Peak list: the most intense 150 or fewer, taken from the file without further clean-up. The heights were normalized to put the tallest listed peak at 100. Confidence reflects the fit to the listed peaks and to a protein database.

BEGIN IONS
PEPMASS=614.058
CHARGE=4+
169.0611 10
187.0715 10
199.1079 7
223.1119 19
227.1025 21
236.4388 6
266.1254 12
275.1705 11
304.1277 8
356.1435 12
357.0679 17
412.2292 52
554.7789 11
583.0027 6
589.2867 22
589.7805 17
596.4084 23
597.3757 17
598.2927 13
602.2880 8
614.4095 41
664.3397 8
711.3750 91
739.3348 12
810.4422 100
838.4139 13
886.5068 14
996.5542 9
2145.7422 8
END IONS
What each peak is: 169.06 [b(2)-H2O]; 187.07 [b(2)]; 199.11 [internal PE-CO]; 227.10 [internal PE]; 266.13 [internal HQ]; 275.17 [y(2)]; 356.14 [internal PEE]; 412.23 [y(3)]; 711.38 [y(6)]; 739.33 [internal PEEFVH]; 810.44 [y(7)]; 996.55 [y(9)]
Ranked matches: {"EGYPEEFVHVVGNSVVDAIHQK": "90%"}
Mods: none; Share of listed intensity explained: 58%; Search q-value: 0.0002; Observed mass: 2452.203 Da; Order not shown by the fragments: E1-G2, Y3-N13, S14-V15, D17-I19, Q21-K22

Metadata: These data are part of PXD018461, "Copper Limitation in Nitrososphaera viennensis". The sample derives from Nitrososphaera viennensis EN76. Conditions of this sample: strain: EN76; material: cells; treatment: copper limitation (TETA chelator); time: 13 days; extract: TRIzol protein extract. The protease used was trypsin. Instrument used: Q Exactive Plus. Processing: isotope clusters collapsed and converted to charge 1; other peaks left as measured.